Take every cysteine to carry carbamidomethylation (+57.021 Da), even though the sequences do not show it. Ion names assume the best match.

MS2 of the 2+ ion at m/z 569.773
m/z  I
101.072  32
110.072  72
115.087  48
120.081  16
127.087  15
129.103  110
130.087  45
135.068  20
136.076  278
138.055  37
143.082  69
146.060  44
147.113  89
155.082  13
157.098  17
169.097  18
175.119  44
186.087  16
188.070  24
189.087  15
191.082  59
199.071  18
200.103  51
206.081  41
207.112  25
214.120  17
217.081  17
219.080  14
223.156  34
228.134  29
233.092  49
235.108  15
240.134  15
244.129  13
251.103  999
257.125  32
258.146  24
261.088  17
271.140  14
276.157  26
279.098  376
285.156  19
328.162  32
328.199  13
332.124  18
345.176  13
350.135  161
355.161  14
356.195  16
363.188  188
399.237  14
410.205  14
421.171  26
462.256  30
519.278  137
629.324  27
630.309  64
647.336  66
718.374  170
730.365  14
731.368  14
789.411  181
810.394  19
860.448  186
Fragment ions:
y1: 147.11
y2: 276.16
y3: 363.19
y4: 462.26
y5: 519.28
y6: 647.34
y7: 718.37
y8: 789.41
y9: 860.45
b2: 279.10
b3: 350.14
b4: 421.17
y1-H2O: 129.10
y1-NH3: 130.09
y2-H2O: 258.15
y3-H2O: 345.18
y6-H2O: 629.32
y6-NH3: 630.31
b2-H2O: 261.09
b3-H2O: 332.12
a2: 251.10
int AA-CO: 115.09
int AA: 143.08
int GV: 157.10
int QG: 186.09
int SE-CO: 189.09
int SE-H2O: 199.07
int AQ: 200.10
int YA-CO: 207.11
int AAA: 214.12
int SE: 217.08
int YA: 235.11
int GVS: 244.13
int AQG: 257.13
int AAQ: 271.14
int QGV: 285.16
int AAQG: 328.16
int AQGV: 356.20
imm Q: 101.07
imm Y: 136.08
Top hit: DYAAAQGVSEK
Est. probability: 0.99
Other candidates: none close
Modifications: none; Chemical formula: C48H75N13O19; Calculated monoisotopic mass: 1137.5302 Da; Intensity explained: 85%; Bond coverage: 9 of 10; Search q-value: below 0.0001; Source protein: Phosphomethylpyrimidine synthase (thiC, Q7WQM6); Protein's organism: Bordetella bronchiseptica; Measured neutral mass: 1137.531 Da; Residues the ladder does not order: D1-Y2

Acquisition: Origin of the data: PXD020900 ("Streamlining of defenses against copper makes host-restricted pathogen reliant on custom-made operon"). Taxon: Bordetella bronchiseptica. Conditions of this sample: material: cells; medium: Stainer-Scholte medium. Proteolysis: trypsin. Tandem mass spectra were obtained on Q Exactive.